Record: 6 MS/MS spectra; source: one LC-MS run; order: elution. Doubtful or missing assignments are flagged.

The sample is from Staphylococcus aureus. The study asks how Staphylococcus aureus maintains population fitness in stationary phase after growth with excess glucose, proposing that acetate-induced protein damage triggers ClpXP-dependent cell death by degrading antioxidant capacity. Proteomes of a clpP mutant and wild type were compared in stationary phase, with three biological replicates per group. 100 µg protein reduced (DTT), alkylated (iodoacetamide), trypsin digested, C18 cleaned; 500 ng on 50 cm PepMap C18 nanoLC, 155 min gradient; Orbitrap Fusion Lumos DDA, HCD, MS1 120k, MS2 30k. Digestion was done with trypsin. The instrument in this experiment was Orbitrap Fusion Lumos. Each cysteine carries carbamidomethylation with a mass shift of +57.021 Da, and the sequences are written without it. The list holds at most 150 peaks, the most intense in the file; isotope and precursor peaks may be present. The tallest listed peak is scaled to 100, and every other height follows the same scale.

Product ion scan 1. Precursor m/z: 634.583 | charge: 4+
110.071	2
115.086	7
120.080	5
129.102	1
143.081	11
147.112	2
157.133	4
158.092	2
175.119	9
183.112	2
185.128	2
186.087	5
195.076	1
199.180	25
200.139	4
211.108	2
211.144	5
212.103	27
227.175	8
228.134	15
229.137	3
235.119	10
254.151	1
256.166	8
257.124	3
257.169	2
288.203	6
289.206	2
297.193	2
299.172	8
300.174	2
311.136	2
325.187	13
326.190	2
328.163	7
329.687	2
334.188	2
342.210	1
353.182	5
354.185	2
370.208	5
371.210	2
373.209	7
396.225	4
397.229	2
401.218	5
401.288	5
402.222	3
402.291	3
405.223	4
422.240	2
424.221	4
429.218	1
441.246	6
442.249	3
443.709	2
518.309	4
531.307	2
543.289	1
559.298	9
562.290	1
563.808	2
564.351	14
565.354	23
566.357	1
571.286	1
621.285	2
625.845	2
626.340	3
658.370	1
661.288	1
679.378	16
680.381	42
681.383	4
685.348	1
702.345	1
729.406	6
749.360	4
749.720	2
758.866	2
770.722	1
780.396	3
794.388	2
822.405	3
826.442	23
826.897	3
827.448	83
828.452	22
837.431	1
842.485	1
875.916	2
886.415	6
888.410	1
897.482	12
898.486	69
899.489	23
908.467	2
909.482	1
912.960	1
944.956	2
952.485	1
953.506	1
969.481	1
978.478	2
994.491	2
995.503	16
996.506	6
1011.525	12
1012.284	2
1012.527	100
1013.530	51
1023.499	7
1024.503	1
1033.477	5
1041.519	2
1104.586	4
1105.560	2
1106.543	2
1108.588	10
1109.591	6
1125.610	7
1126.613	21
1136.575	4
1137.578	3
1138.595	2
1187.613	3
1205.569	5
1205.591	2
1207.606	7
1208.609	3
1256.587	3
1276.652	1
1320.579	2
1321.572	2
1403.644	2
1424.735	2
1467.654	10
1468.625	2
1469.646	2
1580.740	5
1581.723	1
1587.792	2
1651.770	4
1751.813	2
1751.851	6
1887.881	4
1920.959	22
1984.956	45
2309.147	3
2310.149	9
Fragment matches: 147.112 y1, 373.209 y3, 621.285 y5, 749.360 y6, 886.415 y7, 443.709 y7^2+, 1033.477 y8, 1205.569 y10, 1320.579 y11, 1467.654 y12, 1580.740 y13, 1651.770 y14, 875.916 y15^2+, 1887.881 y16, 1984.956 y17, 1106.543 y19^2+, 2309.147 y20, 227.175 b2, 129.102 y1-18, 685.348 y6-64, 822.405 y7-64, 969.481 y8-64, 1256.587 y11-64, 1920.959 y17-64, 199.180 a2, 110.071 imm H, 120.080 imm F, 1321.572 y11 isotope
Interpretation: LLPNIPHVAIFDTAFHQTM[Oxidation]PEK (prob. 0.99)
Formula: C117H179N29O32S | Bond coverage: 16 of 21

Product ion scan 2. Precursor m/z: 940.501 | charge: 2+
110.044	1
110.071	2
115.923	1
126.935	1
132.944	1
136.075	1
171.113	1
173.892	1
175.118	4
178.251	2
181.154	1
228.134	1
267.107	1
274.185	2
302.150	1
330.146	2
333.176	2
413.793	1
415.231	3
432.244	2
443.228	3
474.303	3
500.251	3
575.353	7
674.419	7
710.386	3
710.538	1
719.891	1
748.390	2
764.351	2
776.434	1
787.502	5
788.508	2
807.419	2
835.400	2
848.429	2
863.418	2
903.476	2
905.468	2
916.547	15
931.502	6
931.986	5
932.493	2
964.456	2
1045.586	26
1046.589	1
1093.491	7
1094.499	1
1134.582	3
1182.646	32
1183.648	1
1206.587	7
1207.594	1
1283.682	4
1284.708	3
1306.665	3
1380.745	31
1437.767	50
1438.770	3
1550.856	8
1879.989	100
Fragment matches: 175.118 y1, 274.185 y2, 474.303 y4, 575.353 y5, 674.419 y6, 787.502 y7, 916.547 y8, 1045.586 y9, 1182.646 y10, 1283.682 y11, 1380.745 y12, 1437.767 y13, 1550.856 y14, 330.146 b3, 443.228 b4, 500.251 b5, 835.400 b8, 964.456 b9, 1093.491 b10, 1206.587 b11, 710.386 y13-18^2+, 302.150 a3, 415.231 a4, 807.419 a8, 931.502 parent-18^2+, 931.986 parent-17^2+, 1879.989 parent, 171.113 internal-LG, 267.107 internal-HE, 110.071 imm H, 788.508 y7 isotope, 932.493 parent-17^2+ isotope, 1046.589 y9 isotope, 1094.499 b10 isotope, 1183.648 y10 isotope, 1207.594 b11 isotope, 1438.770 y13 isotope
Interpretation: [Gln->pyro-Glu]-QFALGPTHEELVTSIVR (prob. 0.99)
Formula: C85H134N22O26 | Bond coverage: 13 of 16

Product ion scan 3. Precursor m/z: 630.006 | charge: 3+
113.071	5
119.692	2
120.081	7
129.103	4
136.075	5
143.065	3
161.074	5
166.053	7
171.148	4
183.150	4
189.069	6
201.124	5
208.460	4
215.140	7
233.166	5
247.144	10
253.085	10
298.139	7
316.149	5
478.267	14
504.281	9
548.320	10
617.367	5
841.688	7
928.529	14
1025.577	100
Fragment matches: 478.267 y4, 928.529 y8, 1025.577 y9, 189.069 b2, 129.103 y1-18, 504.281 y9-18^2+, 161.074 a2, 201.124 internal-TV, 247.144 internal-VF, 298.139 internal-DTV-18, 316.149 internal-DTV, 548.320 internal-PSIIH, 120.081 imm F
Interpretation: GMDTVVFIPSIIHPSFK (prob. 0.90)
Formula: C89H138N20O23S | Bond coverage: 4 of 16

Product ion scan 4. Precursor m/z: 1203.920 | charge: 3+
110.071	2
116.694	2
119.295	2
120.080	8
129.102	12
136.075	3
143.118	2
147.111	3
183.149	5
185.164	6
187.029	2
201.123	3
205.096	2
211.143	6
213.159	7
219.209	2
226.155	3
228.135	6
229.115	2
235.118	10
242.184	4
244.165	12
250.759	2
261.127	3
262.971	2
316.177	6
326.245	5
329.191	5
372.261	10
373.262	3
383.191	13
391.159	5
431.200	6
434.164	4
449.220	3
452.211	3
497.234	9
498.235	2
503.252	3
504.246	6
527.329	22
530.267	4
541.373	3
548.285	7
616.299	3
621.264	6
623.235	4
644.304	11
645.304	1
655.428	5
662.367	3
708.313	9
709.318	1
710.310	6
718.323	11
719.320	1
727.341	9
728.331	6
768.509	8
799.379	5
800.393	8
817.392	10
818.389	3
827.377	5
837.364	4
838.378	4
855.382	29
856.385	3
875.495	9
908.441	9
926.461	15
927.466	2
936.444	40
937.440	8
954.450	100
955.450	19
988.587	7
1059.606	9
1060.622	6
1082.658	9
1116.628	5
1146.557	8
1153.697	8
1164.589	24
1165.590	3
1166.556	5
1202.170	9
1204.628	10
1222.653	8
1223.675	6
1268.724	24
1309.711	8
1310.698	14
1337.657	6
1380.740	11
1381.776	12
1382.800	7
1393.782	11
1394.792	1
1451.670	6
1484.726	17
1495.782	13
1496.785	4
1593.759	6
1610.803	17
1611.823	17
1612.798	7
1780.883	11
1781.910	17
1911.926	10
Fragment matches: 147.111 y1, 244.165 y2, 372.261 y3, 875.495 y7, 988.587 y8, 1059.606 y9, 1309.711 y11, 1380.740 y12, 1495.782 y13, 1610.803 y14, 1780.883 y16, 1911.926 y17, 235.118 b2, 449.220 b4, 548.285 b5, 708.313 b6, 855.382 b7, 954.450 b8, 1164.589 b10, 799.379 b14^2+, 129.102 y1-18, 226.155 y2-18, 1593.759 y14-17, 316.177 b3-18, 431.200 b4-18, 530.267 b5-18, 837.364 b7-18, 936.444 b8-18, 1146.557 b10-18, 926.461 a8, 183.149 internal-PI-28, 211.143 internal-PI, 228.135 internal-IN, 242.184 internal-IK, 383.191 internal-PIGD, 391.159 internal-NEF, 434.164 internal-GDNF, 497.234 internal-PIGDN, 504.246 internal-INEF, 644.304 internal-PIGDNF, 718.323 internal-PVDVCF, 110.071 imm H, 120.080 imm F, 136.075 imm Y, 373.262 y3 isotope, 498.235 internal-PIGDN isotope, 645.304 internal-PIGDNF isotope, 709.318 b6 isotope, 719.320 internal-PVDVCF isotope, 856.385 b7 isotope, 927.466 a8 isotope, 937.440 b8-18 isotope, 955.450 b8 isotope, 1165.590 b10 isotope, 1496.785 y13 isotope
Interpretation: HPVDVCFVPIGDNFTMGIDDASYAINEFIKPK (prob. 0.99)
Formula: C164H245N39O49S2 | Bond coverage: 20 of 31

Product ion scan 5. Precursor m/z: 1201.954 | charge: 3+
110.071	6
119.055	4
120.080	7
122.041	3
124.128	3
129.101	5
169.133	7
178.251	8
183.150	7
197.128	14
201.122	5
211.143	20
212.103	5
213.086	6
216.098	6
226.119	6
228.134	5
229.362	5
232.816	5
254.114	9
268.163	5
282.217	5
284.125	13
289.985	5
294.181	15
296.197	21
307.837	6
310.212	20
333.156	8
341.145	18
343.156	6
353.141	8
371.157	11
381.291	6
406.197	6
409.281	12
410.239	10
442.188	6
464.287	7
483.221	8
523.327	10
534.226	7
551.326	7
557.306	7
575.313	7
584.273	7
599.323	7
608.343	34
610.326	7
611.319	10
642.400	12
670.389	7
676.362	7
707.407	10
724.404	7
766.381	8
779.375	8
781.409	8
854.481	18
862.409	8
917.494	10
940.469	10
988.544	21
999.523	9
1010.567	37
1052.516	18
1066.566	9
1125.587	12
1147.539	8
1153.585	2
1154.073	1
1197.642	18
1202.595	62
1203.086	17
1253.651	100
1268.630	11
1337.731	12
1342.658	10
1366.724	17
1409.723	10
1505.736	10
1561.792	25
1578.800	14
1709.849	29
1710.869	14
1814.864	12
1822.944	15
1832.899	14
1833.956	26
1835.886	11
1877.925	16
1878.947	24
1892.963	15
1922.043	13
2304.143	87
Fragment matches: 575.313 y6, 676.362 y7, 917.494 y9, 988.544 y10, 551.326 y11^2+, 1833.956 y18, 216.098 b2, 2304.143 b23, 129.101 y1-18, 201.122 y2-17, 557.306 y6-18, 1052.516 y21-17^2+, 1125.587 b11-18
Interpretation: NTTSEDIVIVAGSVPSSIPSDAYAQIAQITAQTGAK (prob. 0.60)

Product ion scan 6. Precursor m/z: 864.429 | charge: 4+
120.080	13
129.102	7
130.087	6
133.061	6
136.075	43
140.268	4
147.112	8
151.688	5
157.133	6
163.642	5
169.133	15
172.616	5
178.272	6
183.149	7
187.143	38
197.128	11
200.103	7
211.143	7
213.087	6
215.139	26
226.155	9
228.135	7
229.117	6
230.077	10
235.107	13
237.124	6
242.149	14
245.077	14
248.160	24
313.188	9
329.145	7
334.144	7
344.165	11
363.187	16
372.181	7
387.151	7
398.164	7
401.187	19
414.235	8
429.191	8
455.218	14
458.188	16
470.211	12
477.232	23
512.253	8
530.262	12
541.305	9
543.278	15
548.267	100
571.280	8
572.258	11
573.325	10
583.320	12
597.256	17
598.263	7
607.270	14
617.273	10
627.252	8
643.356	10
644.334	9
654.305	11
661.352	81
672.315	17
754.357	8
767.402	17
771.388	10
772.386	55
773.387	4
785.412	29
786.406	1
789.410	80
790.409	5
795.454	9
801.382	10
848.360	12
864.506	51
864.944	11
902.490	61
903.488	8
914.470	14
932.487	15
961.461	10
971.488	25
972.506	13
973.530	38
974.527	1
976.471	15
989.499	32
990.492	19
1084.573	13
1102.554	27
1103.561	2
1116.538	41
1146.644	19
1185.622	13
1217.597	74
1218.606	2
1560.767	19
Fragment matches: 147.112 y1, 248.160 y2, 363.187 y3, 477.232 y4, 548.267 y5, 661.352 y6, 215.139 b2, 414.235 b4, 543.278 b5, 672.315 b6, 785.412 b7, 932.487 b8, 989.499 b9, 1185.622 b11, 129.102 y1-18, 130.087 y1-17, 530.262 y5-18, 644.334 y6-17, 772.386 y7-18, 771.388 y14-18^2+, 197.128 b2-18, 654.305 b6-18, 767.402 b7-18, 914.470 b8-18, 971.488 b9-18, 187.143 a2, 200.103 internal-AQ, 228.135 internal-NL, 229.117 internal-LD, 230.077 internal-ND, 245.077 internal-DE, 313.188 internal-IAQ, 329.145 internal-AQE, 334.144 internal-VM[Oxidation]S, 344.165 internal-PVM[Oxidation], 387.151 internal-QEE, 401.187 internal-GPVM[Oxidation], 458.188 internal-AQEE, 120.080 imm F, 136.075 imm Y, 773.387 y7-18 isotope
Interpretation: TIAQEEIFGPVM[Oxidation]SVITYNNLDEAIEIANDTK (prob. 0.90)
Formula: C151H240N36O54S | Bond coverage: 14 of 30